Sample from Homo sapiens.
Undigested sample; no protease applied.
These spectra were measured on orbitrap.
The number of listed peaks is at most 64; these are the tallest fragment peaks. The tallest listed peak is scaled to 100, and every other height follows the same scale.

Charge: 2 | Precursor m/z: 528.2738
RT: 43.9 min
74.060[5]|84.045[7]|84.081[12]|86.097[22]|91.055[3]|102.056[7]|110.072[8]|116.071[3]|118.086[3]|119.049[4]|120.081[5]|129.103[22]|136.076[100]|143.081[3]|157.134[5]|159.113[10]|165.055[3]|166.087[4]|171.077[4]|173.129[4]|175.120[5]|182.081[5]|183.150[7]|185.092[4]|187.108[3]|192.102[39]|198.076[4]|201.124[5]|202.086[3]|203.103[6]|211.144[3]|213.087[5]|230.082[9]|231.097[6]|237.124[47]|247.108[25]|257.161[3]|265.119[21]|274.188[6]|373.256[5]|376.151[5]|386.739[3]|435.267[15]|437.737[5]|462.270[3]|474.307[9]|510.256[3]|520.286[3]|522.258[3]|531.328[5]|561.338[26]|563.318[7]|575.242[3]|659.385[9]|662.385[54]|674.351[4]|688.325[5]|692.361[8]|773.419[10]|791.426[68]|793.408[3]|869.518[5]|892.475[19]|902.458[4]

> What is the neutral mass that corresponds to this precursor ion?
Computed: 1054.533 Da. Method: (m/z − 1.00728) × 2.

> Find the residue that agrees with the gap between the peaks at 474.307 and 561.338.
They sit 87.031 apart, and that matches serine (S) (residue mass 87.032).

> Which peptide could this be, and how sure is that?
YTETSTVRV (confidence 99%)

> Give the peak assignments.
118.09 -> y1, 274.19 -> y2, 373.26 -> y3, 474.31 -> y4, 561.34 -> y5, 662.39 -> y6, 791.43 -> y7, 892.48 -> y8, 265.12 -> b2, 257.16 -> y2-17, 773.42 -> y7-18, 437.74 -> y8-18^2, 247.11 -> b2-18, 376.15 -> b3-18, 237.12 -> a2, 173.13 -> internal-TV-28, 201.12 -> internal-TV, 203.10 -> internal-TE-28, 213.09 -> internal-TE-18, 231.10 -> internal-TE, 74.06 -> T immonium, 84.05 -> E-18 immonium, 102.06 -> E immonium, 136.08 -> Y immonium